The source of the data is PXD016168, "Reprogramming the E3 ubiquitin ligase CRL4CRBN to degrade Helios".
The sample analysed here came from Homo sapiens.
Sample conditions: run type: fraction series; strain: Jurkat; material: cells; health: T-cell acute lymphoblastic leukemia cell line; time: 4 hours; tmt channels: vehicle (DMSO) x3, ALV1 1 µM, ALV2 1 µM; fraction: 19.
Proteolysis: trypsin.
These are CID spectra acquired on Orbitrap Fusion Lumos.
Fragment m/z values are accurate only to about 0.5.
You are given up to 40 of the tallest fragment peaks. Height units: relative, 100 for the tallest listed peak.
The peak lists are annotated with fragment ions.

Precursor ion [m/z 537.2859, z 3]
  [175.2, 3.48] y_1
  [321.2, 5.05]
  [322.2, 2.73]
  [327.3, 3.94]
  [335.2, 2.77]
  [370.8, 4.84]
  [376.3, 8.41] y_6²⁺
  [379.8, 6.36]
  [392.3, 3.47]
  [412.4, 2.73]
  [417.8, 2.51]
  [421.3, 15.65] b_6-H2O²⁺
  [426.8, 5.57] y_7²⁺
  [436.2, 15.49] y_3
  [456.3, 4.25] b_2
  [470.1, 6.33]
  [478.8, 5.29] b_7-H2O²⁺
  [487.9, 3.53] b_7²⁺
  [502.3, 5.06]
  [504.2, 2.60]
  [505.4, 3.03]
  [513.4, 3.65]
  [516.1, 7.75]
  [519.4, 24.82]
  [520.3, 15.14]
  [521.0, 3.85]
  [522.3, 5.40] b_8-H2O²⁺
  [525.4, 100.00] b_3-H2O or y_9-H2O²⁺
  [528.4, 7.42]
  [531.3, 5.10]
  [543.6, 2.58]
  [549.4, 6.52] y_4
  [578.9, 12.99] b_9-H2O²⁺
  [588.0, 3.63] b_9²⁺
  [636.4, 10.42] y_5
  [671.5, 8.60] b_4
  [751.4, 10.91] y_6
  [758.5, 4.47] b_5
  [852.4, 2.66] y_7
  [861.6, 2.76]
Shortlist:
1. [TMT6plex]-ILSQSTDSLNM[Oxidation]R (0.99)
Mods: a TMT 6/10/11-plex tag on the N-terminus and oxidation on M11
Formula: C63[13C]4H117N18[15N]O24S
Theoretical neutral mass: 1608.8344 Da
Intensity explained: 65%
Backbone bonds with an ion: 8 of 11
Protein match: Rho guanine nucleotide exchange factor 2 (ARHGEF2, Q92974)
Order not fixed by the main ion series: I1-L2, S3-Q4, N10-M11